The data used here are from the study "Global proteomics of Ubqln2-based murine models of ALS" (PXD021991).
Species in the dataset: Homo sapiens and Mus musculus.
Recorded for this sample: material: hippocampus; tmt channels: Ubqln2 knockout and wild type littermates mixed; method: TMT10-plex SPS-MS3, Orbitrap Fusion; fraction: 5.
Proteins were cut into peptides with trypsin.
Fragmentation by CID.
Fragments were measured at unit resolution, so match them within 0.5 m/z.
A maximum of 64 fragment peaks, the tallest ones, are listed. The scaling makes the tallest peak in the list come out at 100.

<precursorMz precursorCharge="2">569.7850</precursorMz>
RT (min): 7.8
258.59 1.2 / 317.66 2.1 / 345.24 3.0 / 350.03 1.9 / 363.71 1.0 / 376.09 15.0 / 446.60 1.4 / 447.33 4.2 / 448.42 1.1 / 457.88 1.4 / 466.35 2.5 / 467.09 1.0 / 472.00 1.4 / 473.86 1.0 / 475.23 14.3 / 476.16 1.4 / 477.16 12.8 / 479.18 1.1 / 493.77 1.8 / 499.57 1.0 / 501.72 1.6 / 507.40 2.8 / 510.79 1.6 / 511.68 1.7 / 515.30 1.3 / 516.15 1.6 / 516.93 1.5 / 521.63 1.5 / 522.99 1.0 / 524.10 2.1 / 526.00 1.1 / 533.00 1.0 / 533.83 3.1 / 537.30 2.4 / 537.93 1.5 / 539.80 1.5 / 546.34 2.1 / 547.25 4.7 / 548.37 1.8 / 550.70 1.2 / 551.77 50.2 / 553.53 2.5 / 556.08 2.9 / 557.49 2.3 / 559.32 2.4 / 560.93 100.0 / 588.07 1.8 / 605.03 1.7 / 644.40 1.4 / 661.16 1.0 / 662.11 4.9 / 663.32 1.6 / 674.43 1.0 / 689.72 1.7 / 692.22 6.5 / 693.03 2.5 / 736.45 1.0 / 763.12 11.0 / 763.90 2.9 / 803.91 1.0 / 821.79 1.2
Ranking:
* [Acetyl]-M[Oxidation]QESQTK[TMT6plex] (prob. 0.99)
PTMs: acetylation on the N-terminus, oxidation on M1 and a TMT 6/10/11-plex tag on K7
Calculated mass: 1137.5539 Da
Share of listed intensity explained: 54%
Bond coverage: 4 of 6
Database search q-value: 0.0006
Peak identities: precursor-H2O++ (560.93) | y1 (376.09) | y6++ (475.23) | y2 (477.16) | b6 (763.12) | y4 (692.22) | b5 (662.11) | y4 M+1 (693.03)